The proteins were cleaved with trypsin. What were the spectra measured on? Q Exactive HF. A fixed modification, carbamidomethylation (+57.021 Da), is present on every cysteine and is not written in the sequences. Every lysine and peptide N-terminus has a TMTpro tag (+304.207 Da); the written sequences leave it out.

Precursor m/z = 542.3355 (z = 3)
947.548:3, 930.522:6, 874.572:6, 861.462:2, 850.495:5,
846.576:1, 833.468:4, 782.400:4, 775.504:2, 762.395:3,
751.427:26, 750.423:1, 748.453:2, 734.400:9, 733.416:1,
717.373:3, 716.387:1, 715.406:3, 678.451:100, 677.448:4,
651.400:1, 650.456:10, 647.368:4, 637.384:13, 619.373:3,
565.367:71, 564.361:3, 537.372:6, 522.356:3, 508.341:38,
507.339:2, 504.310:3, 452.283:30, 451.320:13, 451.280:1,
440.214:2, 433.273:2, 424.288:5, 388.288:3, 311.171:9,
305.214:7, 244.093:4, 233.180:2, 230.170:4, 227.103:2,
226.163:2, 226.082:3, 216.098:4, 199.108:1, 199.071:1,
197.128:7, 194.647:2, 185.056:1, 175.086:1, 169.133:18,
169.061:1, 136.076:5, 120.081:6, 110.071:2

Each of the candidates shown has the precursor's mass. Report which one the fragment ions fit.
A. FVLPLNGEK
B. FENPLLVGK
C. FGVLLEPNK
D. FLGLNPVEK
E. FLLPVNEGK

E - FLLPVNEGK. Matching b and y ions: 6 for A, 4 for B, 4 for C, 4 for D and 12 for E.

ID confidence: 0.99
Peak assignments: [(120.081, "Imm-F"), (169.133, "internal PV-CO"), (197.128, "internal PV"), (216.098, "internal NE-CO"), (226.082, "internal NE-H2O"), (226.163, "y1++"), (244.093, "internal NE"), (305.214, "cleaved tag"), (311.171, "internal PVN"), (424.288, "a1+"), (440.214, "internal PVNE"), (451.320, "y1+"), (452.283, "b1+"), (508.341, "y2+"), (537.372, "a2+"), (565.367, "b2+"), (619.373, "y3-H2O+"), (637.384, "y3+"), (650.456, "a3+"), (678.451, "b3+"), (733.416, "y4-H2O+"), (734.400, "y4-NH3+"), (751.427, "y4+"), (775.504, "b4+"), (833.468, "y5-NH3+"), (846.576, "a5+"), (850.495, "y5+"), (874.572, "b5+"), (930.522, "y6-NH3+"), (947.548, "y6+")]